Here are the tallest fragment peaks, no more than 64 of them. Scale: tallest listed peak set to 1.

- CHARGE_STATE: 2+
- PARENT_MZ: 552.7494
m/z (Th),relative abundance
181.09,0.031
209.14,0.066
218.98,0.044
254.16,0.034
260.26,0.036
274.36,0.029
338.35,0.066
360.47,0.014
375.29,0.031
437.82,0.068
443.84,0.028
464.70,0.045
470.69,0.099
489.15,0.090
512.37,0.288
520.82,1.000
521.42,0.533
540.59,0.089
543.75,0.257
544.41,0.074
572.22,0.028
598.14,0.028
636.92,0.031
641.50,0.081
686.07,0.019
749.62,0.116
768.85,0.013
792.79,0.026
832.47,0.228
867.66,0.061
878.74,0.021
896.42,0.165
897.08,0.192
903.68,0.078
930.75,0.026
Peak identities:
- 181.09: a_2
- 209.14: b_2
- 254.16: y_4^2+
- 338.35: b_3-18
- 375.29: y_6^2+
- 543.75: parent-18^2+
- 598.14: b_5
- 749.62: y_6
- 896.42: y_7
Top hit: HAM(+15.99)LEM(+15.99)NAR
Estimated probability: 99%
Modified residues: oxidation on M3 and oxidation on M6; Mass error: -0.9 ppm; Intensity explained: 20%; Backbone bonds with an ion: 3 of 8; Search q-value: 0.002; Protein: Citron Rho-interacting kinase (CIT, O14578); Position in protein: 1128-1136; Neutral mass: 1103.484 Da; Order taken from the database: H1-A2, L4-E5, M6-R9

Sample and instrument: The sample was prepared from Homo sapiens. Sample conditions: strain: MCF-7; material: cells; extract: immunoprecipitate, in-gel trypsin digest. Protease for the digest: trypsin. Fragment tolerance: 0.5 m/z.